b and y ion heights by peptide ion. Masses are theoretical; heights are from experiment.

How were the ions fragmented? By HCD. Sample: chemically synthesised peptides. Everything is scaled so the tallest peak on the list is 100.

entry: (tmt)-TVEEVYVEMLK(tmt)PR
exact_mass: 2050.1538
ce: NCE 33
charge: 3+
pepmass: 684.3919
ms2:
  175.119: 20  # y1
  272.172: 40  # y2
  315.218: 3  # y3^2
  331.218: 26  # b1
  371.760: 5  # y4^2
  430.286: 17  # b2
  437.281: 74  # y5^2
  501.802: 6  # y6^2
  551.336: 13  # y7^2
  559.329: 29  # b3
  629.430: 18  # y3
  632.868: 21  # y8^2
  682.402: 25  # y9^2
  688.371: 85  # b4
  742.514: 19  # y4
  746.923: 16  # y10^2
  787.440: 100  # b5
  811.445: 23  # y11^2
  860.979: 29  # y12^2
  873.554: 33  # y5
  890.502: 36  # b11^2
  939.028: 22  # b12^2
  950.503: 61  # b6
  1002.597: 49  # y6
  1049.572: 16  # b7
  1101.665: 33  # y7
  1178.614: 25  # b8
  1264.729: 30  # y8
  1309.655: 5  # b9

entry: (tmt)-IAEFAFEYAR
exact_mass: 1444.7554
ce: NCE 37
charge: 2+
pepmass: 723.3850
ms2:
  175.119: 96  # y1
  246.156: 11  # y2
  343.254: 73  # b1
  409.219: 63  # y3
  414.291: 37  # b2
  452.222: 3  # y7^2
  538.262: 11  # y4
  543.334: 61  # b3
  685.330: 11  # y5
  690.402: 56  # b4
  756.367: 17  # y6
  761.440: 100  # b5
  903.436: 47  # y7
  908.508: 44  # b6
  1032.479: 23  # y8
  1037.551: 64  # b7
  1103.516: 86  # y9
  1200.614: 13  # b8

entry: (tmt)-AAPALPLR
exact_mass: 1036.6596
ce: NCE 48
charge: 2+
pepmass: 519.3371
ms2:
  175.119: 98  # y1
  285.192: 2  # y5^2
  288.203: 3  # y2
  301.207: 80  # b1
  369.237: 10  # y7^2
  372.244: 100  # b2
  385.256: 27  # y3
  469.297: 23  # b3
  498.340: 6  # y4
  540.334: 93  # b4
  569.377: 3  # y5
  653.418: 23  # b5
  666.430: 14  # y6
  737.467: 6  # y7

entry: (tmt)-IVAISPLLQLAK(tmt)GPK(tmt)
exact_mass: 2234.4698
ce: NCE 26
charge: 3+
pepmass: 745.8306
ms2:
  343.254: 100  # b1
  376.276: 10  # y1
  442.323: 48  # b2
  444.308: 24  # y4^2
  473.328: 39  # y2
  479.826: 31  # y5^2
  513.360: 26  # b3
  530.350: 73  # y3
  536.368: 21  # y6^2
  600.397: 22  # y7^2
  626.444: 35  # b4
  656.939: 15  # y8^2
  713.476: 36  # b5
  762.008: 41  # y10^2
  805.524: 47  # y11^2
  853.571: 70  # b12^2
  862.066: 21  # y12^2
  882.082: 29  # b13^2
  887.608: 14  # y4
  897.584: 33  # y13^2
  923.613: 9  # b7
  947.119: 60  # y14^2
  958.645: 17  # y5
  1036.697: 8  # b8

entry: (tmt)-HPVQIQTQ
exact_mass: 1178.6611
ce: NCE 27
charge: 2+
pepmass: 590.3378
ms2:
  147.076: 27  # y1
  248.124: 88  # y2
  346.208: 58  # b4^2
  367.229: 35  # b1
  376.183: 20  # y3
  402.750: 31  # b5^2
  466.779: 100  # b6^2
  517.303: 54  # b7^2
  563.350: 37  # b3
  691.409: 41  # b4
  804.493: 43  # b5
  932.552: 77  # b6

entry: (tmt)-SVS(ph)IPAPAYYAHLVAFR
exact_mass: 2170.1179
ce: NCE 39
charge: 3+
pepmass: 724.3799
ms2:
  175.119: 53  # y1
  317.202: 32  # b1
  322.187: 34  # y2
  371.722: 64  # y6^2
  393.224: 43  # y3
  407.240: 17  # y7^2
  416.271: 46  # b2
  488.772: 16  # y8^2
  492.293: 90  # y4
  570.303: 19  # y9^2
  583.269: 9  # b3
  605.377: 98  # y5
  605.822: 9  # y10^2
  654.348: 42  # y11^2
  689.867: 4  # y12^2
  696.353: 33  # b4
  742.436: 100  # y6
  813.473: 94  # y7
  864.443: 61  # b6
  976.536: 67  # y8
  1032.533: 10  # b8
  1139.600: 33  # y9
  1195.596: 3  # b9
  1210.637: 23  # y10
  1307.690: 39  # y11
  1378.727: 9  # y12
  1429.697: 2  # b11
  1475.779: 4  # y13

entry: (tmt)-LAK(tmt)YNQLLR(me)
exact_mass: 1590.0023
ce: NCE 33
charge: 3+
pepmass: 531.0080
ms2:
  189.135: 100  # y1
  343.254: 19  # b1
  386.278: 20  # b3^2
  414.291: 6  # b2
  415.303: 6  # y3
  467.810: 14  # b4^2
  524.831: 33  # b5^2
  543.361: 5  # y4
  588.861: 71  # b6^2
  589.366: 77  # y7^2
  624.885: 39  # y8^2
  645.403: 82  # b7^2
  657.404: 6  # y5
  701.945: 66  # b8^2
  820.468: 8  # y6

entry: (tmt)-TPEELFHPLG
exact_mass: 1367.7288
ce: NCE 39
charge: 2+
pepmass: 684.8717
ms2:
  189.123: 16  # y2
  286.176: 84  # y3
  331.218: 49  # b1
  423.235: 6  # y4
  542.287: 15  # b7^2
  557.313: 14  # b3
  570.303: 1  # y5
  590.814: 5  # b8^2
  647.356: 3  # b9^2
  686.356: 77  # b4
  799.440: 100  # b5
  946.508: 95  # b6
  1038.526: 2  # y9
  1083.567: 11  # b7

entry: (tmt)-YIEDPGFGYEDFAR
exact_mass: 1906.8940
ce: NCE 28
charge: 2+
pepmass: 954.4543
ms2:
  175.119: 4  # y1
  246.156: 2  # y2
  393.224: 29  # y3
  506.318: 9  # b2
  508.251: 4  # y4
  635.360: 10  # b3
  750.387: 100  # b4
  857.379: 2  # y7
  1004.447: 1  # y8
  1051.530: 4  # b7
  1108.551: 3  # b8
  1158.521: 85  # y10
  1273.548: 5  # y11
  1400.657: 2  # b10
  1402.591: 3  # y12
  1515.684: 9  # b11

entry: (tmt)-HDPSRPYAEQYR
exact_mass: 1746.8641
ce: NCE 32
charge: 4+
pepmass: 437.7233
ms2:
  175.119: 30  # y1
  184.118: 45  # b1^2
  241.632: 31  # b2^2
  338.182: 19  # y2
  361.524: 6  # b7^3
  367.229: 50  # b1
  422.879: 11  # y10^3
  463.722: 6  # y7^2
  466.241: 31  # y3
  482.256: 50  # b2
  541.783: 26  # b7^2
  577.301: 22  # b8^2
  585.289: 31  # y9^2
  595.283: 16  # y4
  633.815: 100  # y10^2
  641.823: 11  # b9^2
  666.321: 10  # y5
  691.328: 6  # y11^2
  926.437: 10  # y7

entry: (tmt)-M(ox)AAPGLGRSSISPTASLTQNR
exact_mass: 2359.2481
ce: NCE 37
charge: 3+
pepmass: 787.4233
ms2:
  175.119: 54  # y1
  289.162: 9  # y2
  377.206: 20  # b1
  417.220: 8  # y3
  448.243: 13  # b2
  494.265: 18  # y9^2
  500.284: 11  # b8^2
  518.268: 17  # y4
  519.280: 37  # b3
  631.352: 14  # y5
  673.354: 11  # b5
  687.374: 17  # b12^2
  718.384: 25  # y6
  759.405: 5  # y14^2
  786.438: 20  # b6
  787.916: 57  # y15^2
  789.421: 22  # y7
  821.943: 9  # b15^2
  843.460: 7  # b7
  865.459: 20  # b16^2
  872.969: 7  # y17^2
  921.495: 95  # y18^2
  922.001: 76  # b17^2
  957.014: 37  # y19^2
  987.522: 71  # y9
  992.532: 100  # y20^2
  1074.554: 55  # y10
  1093.575: 5  # b20^2
  1187.638: 13  # y11
  1274.670: 13  # y12
  1361.702: 22  # y13

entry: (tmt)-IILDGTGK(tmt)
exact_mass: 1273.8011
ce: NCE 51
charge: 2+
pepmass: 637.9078
ms2:
  343.254: 100  # b1
  376.276: 12  # y1
  433.297: 15  # y2
  456.338: 27  # b2
  534.345: 3  # y3
  569.422: 4  # b3
  591.366: 18  # y4
  684.449: 7  # b4
  706.393: 4  # y5
  819.477: 3  # y6

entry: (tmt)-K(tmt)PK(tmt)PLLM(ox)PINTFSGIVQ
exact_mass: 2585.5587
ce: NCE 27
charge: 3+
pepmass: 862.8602
ms2:
  147.076: 65  # y1
  246.145: 100  # y2
  294.218: 2  # b1^2
  359.229: 3  # y3
  416.250: 3  # y4
  503.282: 5  # y5
  521.373: 3  # b3^2
  587.428: 8  # b1
  626.441: 2  # b5^2
  650.351: 1  # y6
  682.983: 7  # b6^2
  756.501: 29  # b7^2
  861.570: 21  # b9^2
  918.591: 13  # b10^2
  969.115: 15  # b11^2
  1041.739: 1  # b3
  1042.649: 20  # b12^2
  1075.578: 2  # y10
  1086.165: 15  # b13^2
  1114.676: 94  # b14^2
  1171.218: 91  # b15^2
  1220.752: 31  # b16^2
  1364.960: 1  # b6
  1511.995: 2  # b7